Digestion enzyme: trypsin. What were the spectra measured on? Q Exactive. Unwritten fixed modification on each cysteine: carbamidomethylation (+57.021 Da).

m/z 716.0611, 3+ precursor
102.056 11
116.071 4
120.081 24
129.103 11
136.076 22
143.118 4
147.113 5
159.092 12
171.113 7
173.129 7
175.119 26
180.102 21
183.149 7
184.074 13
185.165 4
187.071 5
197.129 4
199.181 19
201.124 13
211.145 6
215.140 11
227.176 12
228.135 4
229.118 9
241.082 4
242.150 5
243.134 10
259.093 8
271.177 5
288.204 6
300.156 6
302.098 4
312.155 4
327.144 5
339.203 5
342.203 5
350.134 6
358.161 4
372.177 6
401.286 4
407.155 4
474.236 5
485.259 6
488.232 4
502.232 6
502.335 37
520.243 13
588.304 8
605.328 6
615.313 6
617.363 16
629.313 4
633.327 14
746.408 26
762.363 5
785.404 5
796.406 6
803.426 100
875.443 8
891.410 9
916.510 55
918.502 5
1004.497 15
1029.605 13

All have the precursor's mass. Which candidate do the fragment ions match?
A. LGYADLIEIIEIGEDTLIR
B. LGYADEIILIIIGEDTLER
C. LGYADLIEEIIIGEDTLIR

Candidate C, LGYADLIEEIIIGEDTLIR.

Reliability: very high, 99%
Interpreted peaks:
Imm-E	102.06
Imm-Y	136.08
a2	143.12
b2	171.11
y1	175.12
internal-AD	187.07
internal-TL-H2O	197.13
internal-LI-CO	199.18
internal-DL-CO	201.12
internal-TL	215.14
internal-LI	227.18
internal-DL	229.12
internal-EE-H2O	241.08
internal-IE	243.13
internal-EE	259.09
y2-NH3	271.18
y2	288.20
internal-ADL	300.16
internal-GED	302.10
internal-DLI	342.20
internal-YAD	350.13
internal-IEE	372.18
y3	401.29
internal-GYAD	407.16
internal-LIEE	485.26
b5-H2O	502.23
y4	502.34
b5	520.24
a6	605.33
b6-H2O	615.31
y5	617.36
b6	633.33
b7	746.41
y7	803.43
b8	875.44
y8	916.51
b9	1004.50
y9	1029.61